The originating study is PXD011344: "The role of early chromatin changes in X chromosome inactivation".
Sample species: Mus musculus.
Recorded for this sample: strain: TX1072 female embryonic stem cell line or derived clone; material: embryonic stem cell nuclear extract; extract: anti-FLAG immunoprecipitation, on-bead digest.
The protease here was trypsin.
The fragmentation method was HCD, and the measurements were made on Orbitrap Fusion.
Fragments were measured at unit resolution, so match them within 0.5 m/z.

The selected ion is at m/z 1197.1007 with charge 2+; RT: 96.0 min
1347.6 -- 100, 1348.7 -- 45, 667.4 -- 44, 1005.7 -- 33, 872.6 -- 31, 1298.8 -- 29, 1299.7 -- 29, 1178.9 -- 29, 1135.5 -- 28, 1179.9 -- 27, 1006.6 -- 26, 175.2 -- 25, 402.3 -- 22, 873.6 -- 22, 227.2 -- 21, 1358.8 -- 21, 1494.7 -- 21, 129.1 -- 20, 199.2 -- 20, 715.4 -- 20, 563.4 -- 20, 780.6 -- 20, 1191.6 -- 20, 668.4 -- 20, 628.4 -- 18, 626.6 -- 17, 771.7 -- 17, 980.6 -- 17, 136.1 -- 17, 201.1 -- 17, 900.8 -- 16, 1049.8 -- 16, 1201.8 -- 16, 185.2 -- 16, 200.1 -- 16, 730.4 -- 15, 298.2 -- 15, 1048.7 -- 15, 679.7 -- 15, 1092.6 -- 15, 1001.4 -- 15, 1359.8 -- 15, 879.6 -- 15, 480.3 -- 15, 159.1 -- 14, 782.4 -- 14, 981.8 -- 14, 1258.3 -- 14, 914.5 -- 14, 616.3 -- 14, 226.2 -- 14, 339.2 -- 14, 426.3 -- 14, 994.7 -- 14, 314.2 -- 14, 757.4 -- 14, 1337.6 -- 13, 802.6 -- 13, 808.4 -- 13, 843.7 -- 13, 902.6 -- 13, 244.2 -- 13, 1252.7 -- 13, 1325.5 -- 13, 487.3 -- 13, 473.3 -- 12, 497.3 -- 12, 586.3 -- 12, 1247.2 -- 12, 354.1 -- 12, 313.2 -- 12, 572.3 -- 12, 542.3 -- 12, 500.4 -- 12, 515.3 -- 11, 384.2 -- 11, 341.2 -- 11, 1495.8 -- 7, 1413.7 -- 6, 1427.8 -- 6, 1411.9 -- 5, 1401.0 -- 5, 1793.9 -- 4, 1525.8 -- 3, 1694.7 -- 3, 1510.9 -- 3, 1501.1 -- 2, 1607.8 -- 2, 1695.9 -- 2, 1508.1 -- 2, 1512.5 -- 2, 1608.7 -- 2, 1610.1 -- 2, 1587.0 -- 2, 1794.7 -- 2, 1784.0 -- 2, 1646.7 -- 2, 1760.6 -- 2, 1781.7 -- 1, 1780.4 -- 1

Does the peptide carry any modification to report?
No reportable modification.

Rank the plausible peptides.
LIAQACVSIFPDSGNFNVDNIR - firm, 99%

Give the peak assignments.
175.2: y1
402.3: y3
616.3: y5
730.4: y6
1135.5: y10
1347.6: y12
1494.7: y13
1607.8: y14
1694.7: y15
1793.9: y16
227.2: b2
298.2: b3
426.3: b4
497.3: b5
384.2: y3-H2O
500.4: y4-NH3
480.3: b5-NH3
1646.7: b16-NH3
199.2: a2
572.3: a6
1048.7: y9 or y19++
1348.7: y12 isotope
1495.8: y13 isotope
1608.7: y14 isotope
1695.9: y15 isotope

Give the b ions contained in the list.
b2, b3, b4 and b5.

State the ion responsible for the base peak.
Peak m/z 1347.6 -> y12: the last 12 residues (PDSGNFNVDNIR), charge 1+.

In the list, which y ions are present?
y1, y3, y5, y6, y10, y12, y13, y14, y15 and y16.

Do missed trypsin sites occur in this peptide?
Zero missed sites.